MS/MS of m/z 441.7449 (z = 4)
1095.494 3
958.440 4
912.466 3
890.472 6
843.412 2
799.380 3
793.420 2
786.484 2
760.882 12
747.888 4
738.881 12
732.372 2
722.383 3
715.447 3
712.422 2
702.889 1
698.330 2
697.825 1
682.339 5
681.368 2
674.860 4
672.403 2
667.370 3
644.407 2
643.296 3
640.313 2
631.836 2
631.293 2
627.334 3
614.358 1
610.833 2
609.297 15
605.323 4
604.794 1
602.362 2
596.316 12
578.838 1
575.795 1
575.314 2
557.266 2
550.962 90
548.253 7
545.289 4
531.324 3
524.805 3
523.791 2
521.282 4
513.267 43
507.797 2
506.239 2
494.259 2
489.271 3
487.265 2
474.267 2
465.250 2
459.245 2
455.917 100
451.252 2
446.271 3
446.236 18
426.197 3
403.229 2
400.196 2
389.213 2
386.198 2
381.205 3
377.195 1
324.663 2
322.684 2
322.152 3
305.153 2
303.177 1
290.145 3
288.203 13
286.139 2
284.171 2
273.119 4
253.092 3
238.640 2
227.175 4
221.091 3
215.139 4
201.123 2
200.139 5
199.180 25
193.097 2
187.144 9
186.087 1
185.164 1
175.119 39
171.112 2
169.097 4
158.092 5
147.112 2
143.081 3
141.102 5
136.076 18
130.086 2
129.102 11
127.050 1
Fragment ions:
m/z 175.12: y1
m/z 290.15: y2
m/z 389.21: y3
m/z 446.24: y4
m/z 609.30: y5
m/z 305.15: y5^2
m/z 722.38: y6
m/z 793.42: y7
m/z 890.47: y8
m/z 523.79: y9^2
m/z 455.92: y11^3
m/z 494.26: y12^3
m/z 513.27: y13^3
m/z 550.96: y14^3
m/z 227.18: b2
m/z 158.09: y1-17
m/z 273.12: y2-17
m/z 674.86: y11-17^2
m/z 732.37: y12-17^2
m/z 760.88: y13-17^2
m/z 199.18: a2
m/z 141.10: internal PA-28
m/z 169.10: internal PA
m/z 171.11: internal IG
m/z 193.10: internal YG-28
m/z 221.09: internal YG
m/z 286.14: internal IGD
m/z 136.08: Y immonium
Putative peptide: IIGDYRRPALYGVDR
How sure: 99%
Other candidates: n/a
Elemental formula: C79H126N24O22
Intensity explained: 66%
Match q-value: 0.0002
Neutral mass: 1762.950 Da
Order taken from the database: Y5-R6
Probably mixed in: AANLDAIHDTVHEMAR, 4+, precursor 441.72. Ions: b2 143.08, y3 377.20, y4 506.24, y5 643.30, y7 843.41, y8 958.44, y9 1095.49

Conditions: Species sampled: Roseburia intestinalis L1-82. Digestion: trypsin. Fragmentation was carried out by HCD, with Q Exactive as the instrument.